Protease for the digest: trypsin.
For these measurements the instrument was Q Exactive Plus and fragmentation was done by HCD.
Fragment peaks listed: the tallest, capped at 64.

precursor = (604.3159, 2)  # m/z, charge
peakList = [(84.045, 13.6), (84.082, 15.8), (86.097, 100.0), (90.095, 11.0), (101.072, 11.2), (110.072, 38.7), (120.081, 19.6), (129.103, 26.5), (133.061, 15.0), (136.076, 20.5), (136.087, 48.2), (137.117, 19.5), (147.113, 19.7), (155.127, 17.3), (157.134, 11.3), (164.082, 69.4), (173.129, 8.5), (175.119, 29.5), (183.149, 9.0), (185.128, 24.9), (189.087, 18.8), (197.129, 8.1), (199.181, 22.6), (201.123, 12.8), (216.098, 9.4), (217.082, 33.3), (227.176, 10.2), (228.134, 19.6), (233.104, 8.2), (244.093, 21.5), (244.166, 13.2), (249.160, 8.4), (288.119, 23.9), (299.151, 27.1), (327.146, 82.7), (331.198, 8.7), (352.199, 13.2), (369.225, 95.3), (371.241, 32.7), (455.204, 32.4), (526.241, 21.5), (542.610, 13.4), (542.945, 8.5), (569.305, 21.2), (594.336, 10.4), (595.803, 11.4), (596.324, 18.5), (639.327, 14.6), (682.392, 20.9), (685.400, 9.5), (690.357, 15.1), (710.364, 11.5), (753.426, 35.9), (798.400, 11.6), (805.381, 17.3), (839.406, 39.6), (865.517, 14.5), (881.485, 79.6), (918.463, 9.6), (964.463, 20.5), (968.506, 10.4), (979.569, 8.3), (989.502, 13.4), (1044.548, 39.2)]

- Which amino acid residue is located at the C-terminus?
  R, arginine.

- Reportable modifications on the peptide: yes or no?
  Yes. What should be reported: an acetaldehyde adduct on the N-terminus.

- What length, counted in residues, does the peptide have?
  10 residues in total.

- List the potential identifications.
    (+26)-HYQAIAEPPR - 85%

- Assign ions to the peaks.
  y1: 175.119
y3: 369.225
y5: 569.305
y6: 682.392
y7: 753.426
y8: 881.485
y9: 1044.548
b1: 164.082
b2: 327.146
b3: 455.204
b4: 526.241
b5: 639.327
b6: 710.364
b7: 839.406
y3-NH3: 352.199
a1: 136.087
a2: 299.151
precursor-NH3^2+: 595.803
internal AI-CO: 157.134
internal AI: 185.128
immonium E-H2O: 84.045
immonium L/I: 86.097
immonium Q: 101.072
immonium H: 110.072
immonium Y: 136.076

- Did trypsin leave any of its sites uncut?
  None present.

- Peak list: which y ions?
  y1, y3, y5, y6, y7, y8 and y9.